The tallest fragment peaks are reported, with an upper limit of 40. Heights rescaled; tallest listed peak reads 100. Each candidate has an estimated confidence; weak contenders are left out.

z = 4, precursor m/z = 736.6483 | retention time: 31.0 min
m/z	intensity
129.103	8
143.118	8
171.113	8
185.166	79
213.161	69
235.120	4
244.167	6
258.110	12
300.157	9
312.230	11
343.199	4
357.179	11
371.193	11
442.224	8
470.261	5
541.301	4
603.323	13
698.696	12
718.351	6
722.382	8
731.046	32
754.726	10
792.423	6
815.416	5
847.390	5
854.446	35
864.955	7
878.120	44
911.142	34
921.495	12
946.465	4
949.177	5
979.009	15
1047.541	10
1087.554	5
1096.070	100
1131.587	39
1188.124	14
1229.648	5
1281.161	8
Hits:
#1 VLVAGEIAPHDIVADRDLLVEDQQATR, 99%
Chemical formula: C127H211N37O43
Theoretical neutral mass: 2942.5461 Da
Bond coverage: 16 of 26
Protein's organism: Nitratidesulfovibrio vulgaris
Neutral mass: 2942.564 Da
Residues whose order the peaks leave open: V1-L2, G5-E6, A14-D15, R16-L19, Q23-R27
Annotation: {"y19++": 1096.070, "a2": 185.166, "b2": 213.161, "y24+++": 878.120, "y20++": 1131.587, "y23+++": 854.446, "y25+++": 911.142, "y19+++": 731.046, "y17++": 979.009, "y21++": 1188.124, "y5": 603.323, "y18+++": 698.696, "int(AGE)": 258.110, "y16++": 921.495, "int(AGEI)": 371.193, "b3": 312.230, "int(VAGE)": 357.179, "y18++": 1047.541, "y20+++": 754.726, "int(GEI)": 300.157, "int(VA-CO)": 143.118, "int(VA)": 171.113, "y12++": 722.382, "y23++": 1281.161, "y15++": 864.955, "y6": 718.351, "y21+++": 792.423, "y7": 847.390, "y14++": 815.416, "y19-NH3++": 1087.554, "y8": 946.465, "int(PH)": 235.120}

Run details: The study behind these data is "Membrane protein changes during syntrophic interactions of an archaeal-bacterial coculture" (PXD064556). Species listed for the study: Nitratidesulfovibrio vulgaris str. Hildenborough and Methanococcus maripaludis S2. Sample conditions: material: whole cells; medium: CCMA medium, anaerobic, 37 °C; time: stationary phase. The peptides come from proteins digested with trypsin. Instrument = Orbitrap Exploris 480; fragmentation = HCD.